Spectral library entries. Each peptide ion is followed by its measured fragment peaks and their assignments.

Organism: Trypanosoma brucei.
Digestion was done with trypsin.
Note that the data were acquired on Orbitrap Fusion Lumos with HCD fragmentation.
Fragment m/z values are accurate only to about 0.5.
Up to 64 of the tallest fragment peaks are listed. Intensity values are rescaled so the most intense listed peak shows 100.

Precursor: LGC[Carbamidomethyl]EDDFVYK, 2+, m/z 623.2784
1133.47 43% [y9 M+1]
1132.53 67% [y9]
1076.49 12% [y8 M+1]
1075.50 18% [y8]
916.45 24% [y7 M+1]
915.48 47% [y7]
897.47 15% [y7-H2O]
823.37 12%
787.43 19% [y6 M+1]
786.44 46% [y6]
724.33 14%
676.40 11%
675.42 8%
672.39 10% [y5 M+1]
671.41 23% [y5]
667.25 12%
639.31 9%
606.29 12%
605.32 8%
588.30 9%
578.29 12%
577.29 17%
576.31 11%
560.32 13%
559.21 10%
557.37 11% [y4 M+1]
556.40 34% [y4]
538.44 13% [y8++ or y4-H2O]
529.45 12%
520.21 19%
507.20 16%
503.21 8%
489.20 10%
479.23 9%
477.25 16%
462.20 9%
461.27 10%
410.31 8% [y3 M+1]
409.34 33% [y3]
405.20 13%
378.20 23%
362.25 9%
360.16 13%
331.20 18% [b3]
311.29 13%
310.30 100% [y2]
303.27 10% [a3]
292.25 13% [y2-H2O]
290.18 16%
263.21 11%
262.17 16%
235.21 9%
218.18 18%
201.17 11%
199.15 15%
188.25 9%
171.23 32% [b2]
147.22 42% [y1]
143.21 21% [a2]
136.21 23% [Imm-Y]
133.18 66%
130.27 25%
129.26 29% [y1-H2O]
120.29 15% [Imm-F]
Probability correct: 0.99